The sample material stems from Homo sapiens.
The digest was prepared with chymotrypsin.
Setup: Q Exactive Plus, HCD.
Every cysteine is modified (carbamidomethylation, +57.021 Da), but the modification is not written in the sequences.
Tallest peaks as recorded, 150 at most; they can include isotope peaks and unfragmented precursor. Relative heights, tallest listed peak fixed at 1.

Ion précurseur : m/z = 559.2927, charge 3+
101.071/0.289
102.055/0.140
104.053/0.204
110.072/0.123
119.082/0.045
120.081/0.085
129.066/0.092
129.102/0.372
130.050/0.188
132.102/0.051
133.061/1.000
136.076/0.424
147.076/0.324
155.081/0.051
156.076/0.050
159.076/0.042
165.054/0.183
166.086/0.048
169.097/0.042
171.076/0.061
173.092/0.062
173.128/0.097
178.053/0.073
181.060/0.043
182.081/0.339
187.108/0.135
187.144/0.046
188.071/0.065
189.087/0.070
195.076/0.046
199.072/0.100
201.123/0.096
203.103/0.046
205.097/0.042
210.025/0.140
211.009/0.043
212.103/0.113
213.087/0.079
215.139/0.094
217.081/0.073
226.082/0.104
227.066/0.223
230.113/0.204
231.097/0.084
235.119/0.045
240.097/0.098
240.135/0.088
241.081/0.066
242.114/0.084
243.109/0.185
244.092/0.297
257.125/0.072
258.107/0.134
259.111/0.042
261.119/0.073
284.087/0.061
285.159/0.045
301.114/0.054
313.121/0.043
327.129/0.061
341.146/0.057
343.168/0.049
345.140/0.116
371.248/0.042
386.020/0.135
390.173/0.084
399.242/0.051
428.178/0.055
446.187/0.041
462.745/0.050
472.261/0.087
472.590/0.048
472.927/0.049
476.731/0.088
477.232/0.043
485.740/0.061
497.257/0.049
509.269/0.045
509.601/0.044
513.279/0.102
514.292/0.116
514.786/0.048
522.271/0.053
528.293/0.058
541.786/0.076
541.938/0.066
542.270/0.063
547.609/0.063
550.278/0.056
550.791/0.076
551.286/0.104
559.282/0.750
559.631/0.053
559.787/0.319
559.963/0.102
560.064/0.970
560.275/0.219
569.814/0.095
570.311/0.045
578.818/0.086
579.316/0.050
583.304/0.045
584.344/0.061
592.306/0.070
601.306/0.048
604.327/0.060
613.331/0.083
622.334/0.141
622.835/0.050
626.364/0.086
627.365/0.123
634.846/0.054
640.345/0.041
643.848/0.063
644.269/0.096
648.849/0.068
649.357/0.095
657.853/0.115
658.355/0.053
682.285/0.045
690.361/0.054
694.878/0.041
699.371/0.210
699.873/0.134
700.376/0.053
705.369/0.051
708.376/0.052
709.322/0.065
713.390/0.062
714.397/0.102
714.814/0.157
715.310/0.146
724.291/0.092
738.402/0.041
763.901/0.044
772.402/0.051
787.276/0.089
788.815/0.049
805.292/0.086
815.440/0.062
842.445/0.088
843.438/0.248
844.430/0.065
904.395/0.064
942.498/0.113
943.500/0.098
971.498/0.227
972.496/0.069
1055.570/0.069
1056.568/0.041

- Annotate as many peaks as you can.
  133.061 = y1 +N | 261.119 = y2 +Q | 343.168 = b3 +EGR | 584.344 = b5 +LK | 942.498 = b8 +QTE | 1055.570 = b9 +I | 528.293 = b9(2+) | 578.818 = b10(2+) +T | 622.334 = b11(2+) +S | 657.853 = b12(2+) +A | 708.376 = b13(2+) +T | 772.402 = b14(2+) +Q | 243.109 = y2-18 | 244.092 = y2-17 | 345.140 = y3-17 | 462.745 = b8-18(2+) | 569.814 = b10-18(2+) | 613.331 = b11-18(2+) | 648.849 = b12-18(2+) | 699.371 = b13-18(2+) | 763.901 = b14-17(2+) | 102.055 = a1 | 159.076 = a2 | 101.071 = immonium Q | 570.311 = b10-18(2+) 13C | 579.316 = b10(2+) 13C | 622.835 = b11(2+) 13C | 649.357 = b12-18(2+) 13C | 658.355 = b12(2+) 13C | 699.873 = b13-18(2+) 13C | 700.376 = b13-18(2+) 13C2 | 943.500 = b8 13C | 1056.568 = b9 13C

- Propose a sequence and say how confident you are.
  {"EGRLKQTEITSATQN": 0.99}

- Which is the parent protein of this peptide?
  Kinesin-like protein KIF21A (KIF21A, Q7Z4S6), residues 1066 to 1080.